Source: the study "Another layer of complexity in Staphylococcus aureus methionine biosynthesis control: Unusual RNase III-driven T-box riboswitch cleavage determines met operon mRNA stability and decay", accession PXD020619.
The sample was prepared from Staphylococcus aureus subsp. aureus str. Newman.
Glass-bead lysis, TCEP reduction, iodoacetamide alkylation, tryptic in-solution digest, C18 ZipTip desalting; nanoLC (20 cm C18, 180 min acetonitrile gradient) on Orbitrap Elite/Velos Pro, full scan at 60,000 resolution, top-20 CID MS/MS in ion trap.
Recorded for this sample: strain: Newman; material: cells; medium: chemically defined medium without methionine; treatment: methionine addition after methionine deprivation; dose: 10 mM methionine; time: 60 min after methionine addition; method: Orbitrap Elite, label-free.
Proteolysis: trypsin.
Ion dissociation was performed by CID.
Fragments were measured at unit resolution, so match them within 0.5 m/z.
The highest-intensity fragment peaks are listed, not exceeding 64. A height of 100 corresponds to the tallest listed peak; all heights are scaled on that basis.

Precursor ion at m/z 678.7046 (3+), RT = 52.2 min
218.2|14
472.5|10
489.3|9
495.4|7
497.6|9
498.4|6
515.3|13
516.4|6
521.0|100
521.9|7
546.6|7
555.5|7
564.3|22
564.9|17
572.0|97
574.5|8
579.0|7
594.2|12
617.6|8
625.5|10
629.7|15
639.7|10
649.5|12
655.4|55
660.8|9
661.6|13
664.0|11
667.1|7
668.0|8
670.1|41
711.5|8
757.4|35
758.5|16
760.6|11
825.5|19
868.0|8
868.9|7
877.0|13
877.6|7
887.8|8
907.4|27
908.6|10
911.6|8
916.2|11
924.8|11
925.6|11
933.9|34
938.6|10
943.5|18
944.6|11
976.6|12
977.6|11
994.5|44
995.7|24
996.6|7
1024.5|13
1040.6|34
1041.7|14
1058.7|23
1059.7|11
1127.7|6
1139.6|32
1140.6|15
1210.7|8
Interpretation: APIGRPSPMSPWGK[Carbamidomethyl]PTLGK
ID confidence: 70%
Ions assigned: 515.3 = y5, 757.4 = y7, 943.5 = y8, 472.5 = y8^2, 1040.6 = y9, 521.0 = y9^2, 1127.7 = y10, 564.3 = y10^2, 877.0 = y16^2, 933.9 = y17^2, 655.4 = y18^3, 495.4 = b5, 907.4 = b9, 994.5 = b10, 546.6 = b11^2, 639.7 = b12^2, 668.0 = b13^2, 760.6 = b14^2, 916.2 = b17^2, 555.5 = y10-H2O^2, 868.0 = y16-H2O^2, 574.5 = b6-H2O, 489.3 = b10-NH3^2 or b10-H2O^2, 758.5 = y7+i, 908.6 = b9+i, 995.7 = b10+i, 1041.7 = y9+i